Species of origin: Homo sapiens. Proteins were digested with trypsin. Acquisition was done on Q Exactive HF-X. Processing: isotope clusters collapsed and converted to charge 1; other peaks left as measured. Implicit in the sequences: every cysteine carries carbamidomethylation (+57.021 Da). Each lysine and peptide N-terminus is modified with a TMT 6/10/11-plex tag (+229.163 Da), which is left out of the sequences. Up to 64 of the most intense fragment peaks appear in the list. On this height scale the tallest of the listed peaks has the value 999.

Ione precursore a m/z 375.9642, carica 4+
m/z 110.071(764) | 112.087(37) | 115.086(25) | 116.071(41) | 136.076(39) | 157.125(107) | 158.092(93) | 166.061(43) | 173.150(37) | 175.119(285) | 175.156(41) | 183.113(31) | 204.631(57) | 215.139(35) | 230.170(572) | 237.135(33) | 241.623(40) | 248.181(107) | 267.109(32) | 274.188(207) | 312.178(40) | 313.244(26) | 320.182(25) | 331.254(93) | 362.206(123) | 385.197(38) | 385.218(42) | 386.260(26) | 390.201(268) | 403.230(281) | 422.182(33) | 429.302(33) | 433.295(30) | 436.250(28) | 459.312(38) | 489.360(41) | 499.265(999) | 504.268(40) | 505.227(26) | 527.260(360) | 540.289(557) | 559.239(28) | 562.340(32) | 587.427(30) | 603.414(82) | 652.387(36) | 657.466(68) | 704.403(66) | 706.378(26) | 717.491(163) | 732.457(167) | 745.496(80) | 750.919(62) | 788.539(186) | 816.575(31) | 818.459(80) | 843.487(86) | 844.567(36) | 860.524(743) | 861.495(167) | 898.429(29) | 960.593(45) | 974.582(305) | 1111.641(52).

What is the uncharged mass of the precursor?
1499.828 Da, the result of (m/z minus 1.00728) times 4.

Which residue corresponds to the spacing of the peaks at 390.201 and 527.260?
Peak-to-peak difference 137.059; matches histidine (H), residue mass 137.059.

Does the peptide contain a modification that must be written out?
Negative.

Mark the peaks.
499.27 a2, 110.07 immonium H, 230.17 tag ion, 527.26 b2, 974.58 y6, 175.12 y1, 390.20 b1, 861.50 y5, 732.46 y4, 362.21 a1, 158.09 y1-NH3, 843.49 y5-H2O, 603.41 y3, 750.92 precursor^2, 1111.64 y7, 385.20 b4^2, 112.09 immonium R-NH3, 429.30 int. AK, 898.43 b5

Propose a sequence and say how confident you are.
- CHLEEAKR (prob. 99%)

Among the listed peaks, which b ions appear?
b1, b2, b4 and b5.

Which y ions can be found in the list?
y1, y3, y4, y5, y6 and y7.